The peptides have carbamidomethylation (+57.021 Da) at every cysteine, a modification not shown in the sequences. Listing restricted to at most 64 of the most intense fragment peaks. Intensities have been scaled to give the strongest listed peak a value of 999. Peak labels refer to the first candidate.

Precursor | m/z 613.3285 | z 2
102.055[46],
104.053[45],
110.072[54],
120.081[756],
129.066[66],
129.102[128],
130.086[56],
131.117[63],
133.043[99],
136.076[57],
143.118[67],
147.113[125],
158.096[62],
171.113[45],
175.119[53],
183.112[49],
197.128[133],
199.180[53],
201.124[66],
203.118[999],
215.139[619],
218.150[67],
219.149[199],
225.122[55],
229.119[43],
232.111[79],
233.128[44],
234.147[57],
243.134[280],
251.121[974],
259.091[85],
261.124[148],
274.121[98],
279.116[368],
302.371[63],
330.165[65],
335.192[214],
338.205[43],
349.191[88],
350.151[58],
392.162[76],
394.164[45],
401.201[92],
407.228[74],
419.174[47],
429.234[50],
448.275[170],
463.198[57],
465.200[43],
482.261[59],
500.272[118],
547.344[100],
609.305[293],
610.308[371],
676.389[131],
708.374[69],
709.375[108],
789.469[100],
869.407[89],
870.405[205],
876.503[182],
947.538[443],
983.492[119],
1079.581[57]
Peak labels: {"147.113": "y1 +K", "234.147": "y2 +S", "335.192": "y3 +T", "448.275": "y4 +I", "547.344": "y5 +V", "676.389": "y6 +E", "789.469": "y7 +I", "876.503": "y8 +S", "947.538": "y9 +A", "279.116": "b2 +FM", "350.151": "b3 +A", "129.102": "y1-18", "130.086": "y1-17", "419.174": "b4-18", "251.121": "a2", "330.165": "int(SIE)", "401.201": "int(ASIE)", "429.234": "int(SIEV)", "102.055": "imm(E)", "104.053": "imm(M)", "120.081": "imm(F)"}
Hits:
  FMASIEVITSK: 99%
Precursor mass error: +0.0 ppm | Explained intensity: 43% | Backbone bonds with an ion: 9 of 10 | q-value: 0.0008 | Observed mass: 1224.642 Da | Order not shown by the fragments: F1-M2

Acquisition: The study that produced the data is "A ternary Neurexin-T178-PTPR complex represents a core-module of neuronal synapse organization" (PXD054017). Organisms in this study: Mus musculus and Rattus norvegicus. Recorded for this sample: material: brain membrane fraction; treatment: none (input membranes); method: Q Exactive HF-X, HCD top25. The peptides result from digestion with trypsin. How were the ions fragmented? By HCD.